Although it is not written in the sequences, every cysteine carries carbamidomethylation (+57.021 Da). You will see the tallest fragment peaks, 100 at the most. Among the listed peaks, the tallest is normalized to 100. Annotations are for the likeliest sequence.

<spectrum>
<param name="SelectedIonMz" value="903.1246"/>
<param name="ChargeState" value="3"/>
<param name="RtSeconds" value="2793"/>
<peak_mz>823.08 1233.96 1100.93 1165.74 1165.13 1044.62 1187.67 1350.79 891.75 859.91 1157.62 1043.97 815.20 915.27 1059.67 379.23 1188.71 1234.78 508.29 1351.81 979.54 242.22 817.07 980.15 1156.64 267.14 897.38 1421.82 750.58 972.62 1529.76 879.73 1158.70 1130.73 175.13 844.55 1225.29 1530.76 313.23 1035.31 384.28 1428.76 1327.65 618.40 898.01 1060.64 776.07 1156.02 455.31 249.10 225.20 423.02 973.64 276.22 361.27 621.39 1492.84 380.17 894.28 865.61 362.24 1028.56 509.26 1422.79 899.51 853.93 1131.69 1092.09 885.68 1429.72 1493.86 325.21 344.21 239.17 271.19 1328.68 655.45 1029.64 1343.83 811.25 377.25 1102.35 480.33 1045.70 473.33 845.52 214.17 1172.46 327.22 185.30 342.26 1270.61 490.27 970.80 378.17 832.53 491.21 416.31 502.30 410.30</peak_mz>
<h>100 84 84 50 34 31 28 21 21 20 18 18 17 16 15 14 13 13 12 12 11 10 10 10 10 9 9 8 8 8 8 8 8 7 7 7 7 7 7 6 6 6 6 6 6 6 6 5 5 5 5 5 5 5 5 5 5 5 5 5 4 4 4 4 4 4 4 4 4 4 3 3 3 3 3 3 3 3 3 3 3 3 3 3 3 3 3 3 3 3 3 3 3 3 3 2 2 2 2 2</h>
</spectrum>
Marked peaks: 175.13 [y1]; 416.31 [y3]; 844.55 [y7]; 1044.62 [y9]; 1157.62 [y10]; 1343.83 [y12]; 815.20 [y14²⁺]; 915.27 [y16²⁺]; 979.54 [y17²⁺]; 1043.97 [y18²⁺]; 1100.93 [y19²⁺]; 1165.13 [y20²⁺]; 1233.96 [y21²⁺]; 823.08 [y21³⁺]; 242.22 [b2]; 379.23 [b3]; 508.29 [b4]; 621.39 [b5]; 776.07 [b13²⁺]; 832.53 [b14²⁺]; 271.19 [y2-NH3]; 225.20 [b2-NH3]; 361.27 [b3-H2O]; 490.27 [b4-H2O]; 214.17 [a2]; 480.33 [a4]; 817.07 [y21-H2O³⁺ or y21-NH3³⁺]; 897.38 [precursor-H2O³⁺]; 380.17 [b3+i]; 509.26 [b4+i]; 845.52 [y7+i]; 1045.70 [y9+i]; 1158.70 [y10+i]
Top hit: LQHELEEAEERADIAESQVNKLR
Estimated probability: 0.50
Could also be: IQHELEEAEERADIAESQVNKLR - 0.50
Mass alone cannot separate the I and L versions.
Measured neutral mass: 2706.352 Da

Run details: Source organism: Homo sapiens. The peptides come from proteins digested with trypsin. Instrument used: Orbitrap Fusion Lumos. Fragmentation used: HCD. Expect fragment mass errors of up to 0.5 m/z.